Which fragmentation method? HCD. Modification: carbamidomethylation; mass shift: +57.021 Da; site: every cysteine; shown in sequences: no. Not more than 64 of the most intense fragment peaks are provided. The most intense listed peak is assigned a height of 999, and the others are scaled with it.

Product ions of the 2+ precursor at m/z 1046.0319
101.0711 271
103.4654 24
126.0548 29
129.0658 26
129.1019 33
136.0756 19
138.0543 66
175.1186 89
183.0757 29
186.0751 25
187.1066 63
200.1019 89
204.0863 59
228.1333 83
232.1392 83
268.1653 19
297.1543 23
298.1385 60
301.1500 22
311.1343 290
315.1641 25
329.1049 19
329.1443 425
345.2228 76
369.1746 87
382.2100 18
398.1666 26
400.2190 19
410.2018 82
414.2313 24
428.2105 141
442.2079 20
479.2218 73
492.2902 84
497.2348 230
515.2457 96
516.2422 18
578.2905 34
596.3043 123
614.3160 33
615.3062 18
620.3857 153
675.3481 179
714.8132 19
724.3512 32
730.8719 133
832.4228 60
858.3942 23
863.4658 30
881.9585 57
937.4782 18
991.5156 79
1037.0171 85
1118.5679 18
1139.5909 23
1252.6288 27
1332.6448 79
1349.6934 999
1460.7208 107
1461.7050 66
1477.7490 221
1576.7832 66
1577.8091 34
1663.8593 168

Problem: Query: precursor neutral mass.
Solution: It is 2090.049 Da, since (m/z − 1.00728) × 2 gives that value.

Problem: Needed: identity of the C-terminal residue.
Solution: Arginine, symbol R.

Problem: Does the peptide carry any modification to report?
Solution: No reportable modification.

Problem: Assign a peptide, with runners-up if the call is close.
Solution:
- EAQVSVQPNFQQDKFLGR, probability 0.99

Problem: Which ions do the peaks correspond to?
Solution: 101.0711 imm Q, 175.1186 y1, 183.0757 b2-H2O, 187.1066 internal VS, 200.1019 internal AQ, 228.1333 internal QV, 232.1392 y2, 297.1543 internal QVS-H2O, 301.1500 a3, 311.1343 b3-H2O, 315.1641 internal QVS, 329.1443 b3, 345.2228 y3, 400.2190 a4, 410.2018 b4-H2O, 414.2313 internal QVSV, 428.2105 b4, 492.2902 y4, 497.2348 b5-H2O, 515.2457 b5, 596.3043 b6-H2O, 614.3160 b6, 620.3857 y5, 675.3481 y11++, 724.3512 b7-H2O, 730.8719 y12-NH3++, 832.4228 y14++, 863.4658 y7, 881.9585 y15++, 937.4782 y16-NH3++, 991.5156 y8, 1037.0171 prec-H2O++, 1252.6288 y10, 1332.6448 y11-NH3, 1349.6934 y11, 1460.7208 y12-NH3, 1477.7490 y12, 1663.8593 y14

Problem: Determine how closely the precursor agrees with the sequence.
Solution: Since the calculated m/z is 1046.0345, the error works out to -2.5 ppm.

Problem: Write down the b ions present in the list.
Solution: b3, b4, b5 and b6.

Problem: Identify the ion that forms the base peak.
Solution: The ion observed at m/z 1349.6934 is y11. It represents the last 11 residues (PNFQQDKFLGR), charge 1+.